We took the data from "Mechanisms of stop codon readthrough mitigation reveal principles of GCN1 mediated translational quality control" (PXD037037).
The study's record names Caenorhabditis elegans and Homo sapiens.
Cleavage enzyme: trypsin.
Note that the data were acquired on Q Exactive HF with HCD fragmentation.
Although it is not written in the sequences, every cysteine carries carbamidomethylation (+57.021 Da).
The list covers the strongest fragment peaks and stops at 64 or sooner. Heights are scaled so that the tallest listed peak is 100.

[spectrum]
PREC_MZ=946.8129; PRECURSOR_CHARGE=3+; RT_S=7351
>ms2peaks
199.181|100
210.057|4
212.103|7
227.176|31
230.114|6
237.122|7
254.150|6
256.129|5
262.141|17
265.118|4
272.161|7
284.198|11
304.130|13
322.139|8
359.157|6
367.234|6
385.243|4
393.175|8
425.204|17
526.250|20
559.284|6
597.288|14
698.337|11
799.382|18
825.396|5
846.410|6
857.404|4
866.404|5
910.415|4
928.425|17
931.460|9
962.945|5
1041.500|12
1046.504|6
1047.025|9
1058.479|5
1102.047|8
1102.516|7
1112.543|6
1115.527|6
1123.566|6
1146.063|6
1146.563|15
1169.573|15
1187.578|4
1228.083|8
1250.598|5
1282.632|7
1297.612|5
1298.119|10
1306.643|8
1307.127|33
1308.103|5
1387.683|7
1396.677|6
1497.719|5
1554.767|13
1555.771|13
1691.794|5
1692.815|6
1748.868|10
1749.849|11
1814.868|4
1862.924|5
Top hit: IIGTYAQTELGHGTNLGAIETTATYDK
How sure: almost certain
PTMs: none | Elemental formula: C124H196N32O44 | Calculated mass: 2837.4083 Da | Precursor mass error: +3.0 ppm | Share of listed intensity explained: 77% | From protein: Probable acyl-coenzyme A oxidase acox-1.5 (acox-1.5, P34355)
What each peak is: 199.181 a2, 212.103 internal-QT-H2O, 227.176 b2, 230.114 internal-QT, 237.122 internal-TY-CO, 254.150 internal-IGT-H2O, 262.141 y2, 265.118 internal-TY, 272.161 internal-IGT, 284.198 b3, 304.130 internal-GTY-H2O, 322.139 internal-GTY, 359.157 internal-QTE, 367.234 b4-H2O, 385.243 b4, 393.175 internal-GTYA, 425.204 y3, 526.250 y4, 597.288 y5, 698.337 y6, 799.382 y7, 846.410 y16++, 866.404 y17-NH3++, 910.415 y8-H2O, 928.425 y8, 931.460 y18++, 1041.500 y9, 1046.504 y20++, 1102.047 y21-NH3++, 1112.543 y10, 1146.063 y22++, 1146.563 y22++ 13C, 1169.573 y11, 1282.632 y12, 1297.612 y25-H2O++, 1298.119 y25-NH3++, 1306.643 y25++, 1396.677 y13, 1497.719 y14, 1554.767 y15, 1555.771 y15 13C, 1691.794 y16, 1748.868 y17